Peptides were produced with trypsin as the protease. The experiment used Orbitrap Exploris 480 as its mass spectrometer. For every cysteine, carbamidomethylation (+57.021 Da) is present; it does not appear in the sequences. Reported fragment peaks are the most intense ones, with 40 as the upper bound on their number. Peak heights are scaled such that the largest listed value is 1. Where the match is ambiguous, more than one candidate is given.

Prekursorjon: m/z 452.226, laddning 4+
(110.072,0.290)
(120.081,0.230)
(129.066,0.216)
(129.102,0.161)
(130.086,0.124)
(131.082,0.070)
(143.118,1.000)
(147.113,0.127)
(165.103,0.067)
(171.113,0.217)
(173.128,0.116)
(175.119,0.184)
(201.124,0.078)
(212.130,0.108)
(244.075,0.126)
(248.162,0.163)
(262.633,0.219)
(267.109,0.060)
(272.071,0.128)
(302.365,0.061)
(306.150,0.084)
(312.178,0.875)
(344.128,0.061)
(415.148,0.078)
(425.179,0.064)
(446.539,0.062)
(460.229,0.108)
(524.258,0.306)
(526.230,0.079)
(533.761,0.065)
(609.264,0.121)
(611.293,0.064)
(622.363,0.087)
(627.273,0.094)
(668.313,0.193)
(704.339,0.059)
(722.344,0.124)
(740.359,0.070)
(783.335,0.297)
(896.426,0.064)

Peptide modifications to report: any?
Yes, this peptide has deamidation on N11.

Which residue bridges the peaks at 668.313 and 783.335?
The spacing comes out at 115.022. That corresponds to asparagine (N) with deamidation, residue mass 115.027.

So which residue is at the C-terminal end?
R (arginine).

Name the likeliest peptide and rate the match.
{"GLLSAEHTTLN[+0.9840]GSPDHR": "99%"}

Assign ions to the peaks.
{"immonium H": 110.072, "a2": 143.118, "b2": 171.113, "internal-LS-CO": 173.128, "y1": 175.119, "internal-LS": 201.124, "y4(2+)": 262.633, "internal-EH": 267.109, "y5(2+)": 306.150, "y2": 312.178, "internal-SAEH": 425.179, "y4": 524.258, "y5": 611.293, "y6": 668.313, "y7": 783.335, "y8": 896.426}